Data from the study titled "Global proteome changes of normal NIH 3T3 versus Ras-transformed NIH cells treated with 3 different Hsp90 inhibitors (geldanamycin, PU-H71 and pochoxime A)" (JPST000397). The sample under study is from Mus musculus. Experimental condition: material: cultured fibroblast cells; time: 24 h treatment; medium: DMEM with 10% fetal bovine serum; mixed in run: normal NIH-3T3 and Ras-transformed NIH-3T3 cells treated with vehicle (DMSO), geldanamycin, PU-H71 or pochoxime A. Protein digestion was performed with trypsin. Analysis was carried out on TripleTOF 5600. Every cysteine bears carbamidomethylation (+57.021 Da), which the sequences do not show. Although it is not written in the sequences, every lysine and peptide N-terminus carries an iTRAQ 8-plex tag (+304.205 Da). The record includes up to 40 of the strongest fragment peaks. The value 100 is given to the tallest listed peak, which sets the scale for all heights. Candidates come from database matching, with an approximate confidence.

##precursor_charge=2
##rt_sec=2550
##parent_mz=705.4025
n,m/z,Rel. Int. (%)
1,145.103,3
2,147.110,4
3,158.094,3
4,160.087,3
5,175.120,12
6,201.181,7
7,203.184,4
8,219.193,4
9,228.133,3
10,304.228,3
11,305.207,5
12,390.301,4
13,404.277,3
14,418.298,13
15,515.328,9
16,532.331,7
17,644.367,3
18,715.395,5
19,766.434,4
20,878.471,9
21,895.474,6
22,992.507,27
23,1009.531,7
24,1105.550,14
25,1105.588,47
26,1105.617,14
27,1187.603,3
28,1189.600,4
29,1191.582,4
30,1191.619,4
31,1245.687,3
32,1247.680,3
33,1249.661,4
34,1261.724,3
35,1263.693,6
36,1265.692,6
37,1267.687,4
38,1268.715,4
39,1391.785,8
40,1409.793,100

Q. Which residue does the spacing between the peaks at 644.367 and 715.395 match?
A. With a residue mass of 71.037, alanine (A) matches the gap of 71.028.

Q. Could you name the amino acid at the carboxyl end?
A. Arginine (R)

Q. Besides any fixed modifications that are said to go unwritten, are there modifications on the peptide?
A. No, nothing to report.

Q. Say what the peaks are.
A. 175.12 -> y1, 515.33 -> y4, 644.37 -> y5, 715.40 -> y6, 878.47 -> y7, 992.51 -> y8, 418.30 -> b1, 532.33 -> b2, 766.43 -> b4, 895.47 -> b5, 1009.53 -> b6, 158.09 -> y1-NH3, 1105.59 -> b7-NH3, 390.30 -> a1, 1409.79 -> p, 228.13 -> int(NL)

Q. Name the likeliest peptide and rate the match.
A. LNYAENLLR (confidence 0.99)

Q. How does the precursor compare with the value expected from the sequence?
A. The expected m/z is 705.4063, making the error -5.4 ppm.